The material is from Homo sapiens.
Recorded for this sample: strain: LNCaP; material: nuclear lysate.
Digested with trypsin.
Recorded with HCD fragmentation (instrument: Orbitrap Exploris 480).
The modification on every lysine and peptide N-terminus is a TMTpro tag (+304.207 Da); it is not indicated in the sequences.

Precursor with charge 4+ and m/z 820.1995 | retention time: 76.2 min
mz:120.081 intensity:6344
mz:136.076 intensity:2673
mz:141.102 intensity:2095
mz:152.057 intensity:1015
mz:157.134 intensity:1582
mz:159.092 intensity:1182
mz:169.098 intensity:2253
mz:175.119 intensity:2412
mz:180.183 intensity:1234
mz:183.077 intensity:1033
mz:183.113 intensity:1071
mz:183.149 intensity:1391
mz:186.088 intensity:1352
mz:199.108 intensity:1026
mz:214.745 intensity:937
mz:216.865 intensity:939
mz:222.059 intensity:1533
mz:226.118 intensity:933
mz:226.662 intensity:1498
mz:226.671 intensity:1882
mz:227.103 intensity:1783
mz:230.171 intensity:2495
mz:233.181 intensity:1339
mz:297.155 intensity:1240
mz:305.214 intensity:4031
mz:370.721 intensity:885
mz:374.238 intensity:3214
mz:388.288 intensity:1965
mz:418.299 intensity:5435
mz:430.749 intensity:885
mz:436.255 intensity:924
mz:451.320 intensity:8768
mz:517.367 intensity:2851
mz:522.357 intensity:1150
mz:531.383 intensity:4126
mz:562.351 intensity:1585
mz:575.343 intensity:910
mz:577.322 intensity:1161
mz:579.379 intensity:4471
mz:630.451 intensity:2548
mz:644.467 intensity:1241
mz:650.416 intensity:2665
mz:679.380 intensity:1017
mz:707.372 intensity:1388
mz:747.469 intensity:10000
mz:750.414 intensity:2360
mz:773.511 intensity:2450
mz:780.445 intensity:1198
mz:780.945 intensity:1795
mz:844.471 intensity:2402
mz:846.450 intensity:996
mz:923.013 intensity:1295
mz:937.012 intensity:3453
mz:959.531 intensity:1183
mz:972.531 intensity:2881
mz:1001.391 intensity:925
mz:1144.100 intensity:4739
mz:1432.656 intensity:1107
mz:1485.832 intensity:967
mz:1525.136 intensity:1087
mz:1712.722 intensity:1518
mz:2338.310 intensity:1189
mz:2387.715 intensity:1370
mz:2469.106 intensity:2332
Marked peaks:
- y1 +K, 451.320
- y2 +Q, 579.379
- y3 +A, 650.416
- y4 +P, 747.469
- y4^2, 374.238
- b1 +L, 418.299
- b2 +L, 531.383
- b3 +I, 644.467
- b4 +E, 773.511
- b10^2, 780.445
- b11^2 +Q, 844.471
- b13^2 +GQ, 937.012
- b14^2 +A, 972.531
- b17^2 +IDD, 1144.100
- y2-NH3, 562.351
- PA-CO internal, 141.102
- PA internal, 169.098
- QG internal, 186.088
- PAQ internal, 297.155
- intact tag, 305.214
- b10^2 isotope, 780.945
Proposed peptide: LLIEMEQRLEQGQAIDDLMPAQK [very high, 99%]
Chemical formula: C130[13C]14H243N33[15N]4O44S2
Theoretical neutral mass: 3276.7707 Da
Precursor mass error: -0.6 ppm
Matched intensity: 52%
Source protein: Creatine kinase B-type (CKB, P12277)
Residues: 359-381
Neutral mass: 3276.769 Da